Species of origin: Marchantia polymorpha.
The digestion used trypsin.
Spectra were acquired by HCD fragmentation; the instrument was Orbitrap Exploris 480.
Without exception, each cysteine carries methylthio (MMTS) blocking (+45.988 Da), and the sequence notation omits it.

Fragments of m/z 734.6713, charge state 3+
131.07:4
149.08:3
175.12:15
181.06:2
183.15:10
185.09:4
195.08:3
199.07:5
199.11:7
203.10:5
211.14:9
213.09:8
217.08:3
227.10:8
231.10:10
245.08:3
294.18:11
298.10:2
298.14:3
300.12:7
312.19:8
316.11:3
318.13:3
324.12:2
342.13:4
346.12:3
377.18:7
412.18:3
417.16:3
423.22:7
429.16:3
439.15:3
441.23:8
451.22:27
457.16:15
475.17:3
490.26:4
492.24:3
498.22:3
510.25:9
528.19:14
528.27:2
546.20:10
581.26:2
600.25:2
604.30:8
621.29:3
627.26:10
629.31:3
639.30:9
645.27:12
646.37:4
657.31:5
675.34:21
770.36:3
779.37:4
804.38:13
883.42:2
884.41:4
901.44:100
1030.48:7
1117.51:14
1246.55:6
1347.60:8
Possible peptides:
* ETEDAVPLTESEPEANLSDR 99%
Elemental formula: C90H144N24O40; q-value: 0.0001; Protein's organism: Marchantia polymorpha; Observed mass: 2200.992 Da
Matched peaks:
131.07:4 = none
149.08:3 = none
175.12:15 = y1
181.06:2 = none
183.15:10 = int PL-CO
185.09:4 = none
195.08:3 = none
199.07:5 = int ES-H2O
199.11:7 = int EP-CO
203.10:5 = a2
211.14:9 = int PL
213.09:8 = b2-H2O
217.08:3 = int ES
227.10:8 = int EP
231.10:10 = b2
245.08:3 = int ED
294.18:11 = int PLT-H2O
298.10:2 = int EDA-H2O
298.14:3 = int PEA
300.12:7 = int TES-H2O
312.19:8 = int PLT
316.11:3 = int EDA
318.13:3 = int TES
324.12:2 = none
342.13:4 = b3-H2O
346.12:3 = int TED
377.18:7 = y3
412.18:3 = int PEAN
417.16:3 = int TEDA
423.22:7 = none
429.16:3 = none
439.15:3 = none
441.23:8 = int PLTE
451.22:27 = y8²⁺
457.16:15 = b4-H2O
475.17:3 = b4
490.26:4 = y4
492.24:3 = none
498.22:3 = none
510.25:9 = none
528.19:14 = b5-H2O
528.27:2 = int PLTES
546.20:10 = b5
581.26:2 = none
600.25:2 = none
604.30:8 = y5
621.29:3 = none
627.26:10 = b6-H2O
629.31:3 = none
639.30:9 = none
645.27:12 = b6
646.37:4 = none
657.31:5 = int PLTESE
675.34:21 = y6
770.36:3 = y14-H2O²⁺
779.37:4 = y14²⁺
804.38:13 = y7
883.42:2 = y8-H2O
884.41:4 = y8-NH3
901.44:100 = y8
1030.48:7 = y9
1117.51:14 = y10
1246.55:6 = y11
1347.60:8 = y12